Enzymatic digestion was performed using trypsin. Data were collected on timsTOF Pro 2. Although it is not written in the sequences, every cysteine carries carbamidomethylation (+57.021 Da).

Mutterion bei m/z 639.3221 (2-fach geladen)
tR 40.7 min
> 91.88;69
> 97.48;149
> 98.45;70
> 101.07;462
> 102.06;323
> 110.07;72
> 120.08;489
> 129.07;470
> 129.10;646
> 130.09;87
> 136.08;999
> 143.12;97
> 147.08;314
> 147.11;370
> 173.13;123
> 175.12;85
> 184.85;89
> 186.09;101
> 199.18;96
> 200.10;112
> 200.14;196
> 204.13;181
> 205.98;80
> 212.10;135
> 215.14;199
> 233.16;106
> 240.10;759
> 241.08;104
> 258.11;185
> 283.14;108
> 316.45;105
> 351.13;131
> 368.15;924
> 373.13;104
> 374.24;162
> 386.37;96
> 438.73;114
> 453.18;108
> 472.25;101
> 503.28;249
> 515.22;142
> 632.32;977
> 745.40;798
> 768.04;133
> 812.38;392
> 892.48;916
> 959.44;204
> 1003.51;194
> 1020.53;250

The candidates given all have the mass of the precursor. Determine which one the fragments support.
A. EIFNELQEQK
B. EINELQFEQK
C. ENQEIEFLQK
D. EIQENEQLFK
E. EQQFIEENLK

E. Matched b and y ions: 1 for A, 1 for B, 1 for C, 1 for D and 8 for E.

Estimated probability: 99%
Ions assigned: y5 (632.32), b3-H2O (368.15), y7 (892.48), y6 (745.40), b2-H2O (240.10), y1-H2O (129.10), imm(F) (120.08), imm(Q) (101.07), y1 (147.11), a1 (102.06), y8 (1020.53), y4 (503.28), y8-NH3 (1003.51), b2 (258.11), y3 (374.24), b4-H2O (515.22), internal EEN (373.13), b2-NH3 (241.08), y1-NH3 (130.09)